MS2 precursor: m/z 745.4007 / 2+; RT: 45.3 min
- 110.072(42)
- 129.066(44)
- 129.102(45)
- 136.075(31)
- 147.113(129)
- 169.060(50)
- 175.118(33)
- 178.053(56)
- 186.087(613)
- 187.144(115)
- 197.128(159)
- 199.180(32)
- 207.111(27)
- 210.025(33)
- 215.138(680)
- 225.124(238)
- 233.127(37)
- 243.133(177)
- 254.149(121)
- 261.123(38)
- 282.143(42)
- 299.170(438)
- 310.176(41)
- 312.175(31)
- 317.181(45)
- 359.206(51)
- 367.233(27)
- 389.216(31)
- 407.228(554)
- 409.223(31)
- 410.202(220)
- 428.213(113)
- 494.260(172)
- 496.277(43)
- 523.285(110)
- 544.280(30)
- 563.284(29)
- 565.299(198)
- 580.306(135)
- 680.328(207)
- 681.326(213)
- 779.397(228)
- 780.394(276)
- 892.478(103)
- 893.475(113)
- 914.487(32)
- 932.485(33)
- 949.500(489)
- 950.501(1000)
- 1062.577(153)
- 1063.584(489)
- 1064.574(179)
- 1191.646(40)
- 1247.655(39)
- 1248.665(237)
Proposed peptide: ELGQLGLVDASPYK (secure)
Calculated monoisotopic mass: 1488.7824 Da | Mass error: +3.0 ppm | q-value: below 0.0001 | Protein match: Threonine synthase (RAM_34305, A0A9R0P324) | Location: 264-277 | Measured neutral mass: 1488.787 Da | Order taken from the database: E1-L2, G3-Q4
Fragment ions:
- 110.072(42) (unassigned)
- 129.066(44) (unassigned)
- 129.102(45) (y1-H2O)
- 136.075(31) (imm. Y)
- 147.113(129) (y1)
- 169.060(50) (unassigned)
- 175.118(33) (unassigned)
- 178.053(56) (unassigned)
- 186.087(613) (int. GQ)
- 187.144(115) (unassigned)
- 197.128(159) (unassigned)
- 199.180(32) (unassigned)
- 207.111(27) (unassigned)
- 210.025(33) (unassigned)
- 215.138(680) (a2)
- 225.124(238) (b2-H2O)
- 233.127(37) (int. PY-CO)
- 243.133(177) (b2)
- 254.149(121) (unassigned)
- 261.123(38) (int. PY)
- 282.143(42) (b3-H2O)
- 299.170(438) (int. LGQ)
- 310.176(41) (y2)
- 312.175(31) (unassigned)
- 317.181(45) (unassigned)
- 359.206(51) (unassigned)
- 367.233(27) (unassigned)
- 389.216(31) (y3-H2O)
- 407.228(554) (y3)
- 409.223(31) (unassigned)
- 410.202(220) (b4-H2O)
- 428.213(113) (b4)
- 494.260(172) (y4)
- 496.277(43) (unassigned)
- 523.285(110) (b5-H2O)
- 544.280(30) (unassigned)
- 563.284(29) (unassigned)
- 565.299(198) (y5)
- 580.306(135) (b6-H2O)
- 680.328(207) (y6)
- 681.326(213) (unassigned)
- 779.397(228) (y7)
- 780.394(276) (unassigned)
- 892.478(103) (y8)
- 893.475(113) (y8 iso1)
- 914.487(32) (unassigned)
- 932.485(33) (y9-NH3)
- 949.500(489) (y9)
- 950.501(1000) (unassigned)
- 1062.577(153) (y10)
- 1063.584(489) (unassigned)
- 1064.574(179) (unassigned)
- 1191.646(40) (unassigned)
- 1247.655(39) (y12)
- 1248.665(237) (unassigned)

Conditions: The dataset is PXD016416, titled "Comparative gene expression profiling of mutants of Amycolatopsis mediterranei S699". Taxonomy: Amycolatopsis mediterranei S699. Conditions of this sample: material: cells. The enzyme used for digestion was trypsin. The experiment used Q Exactive as its mass spectrometer.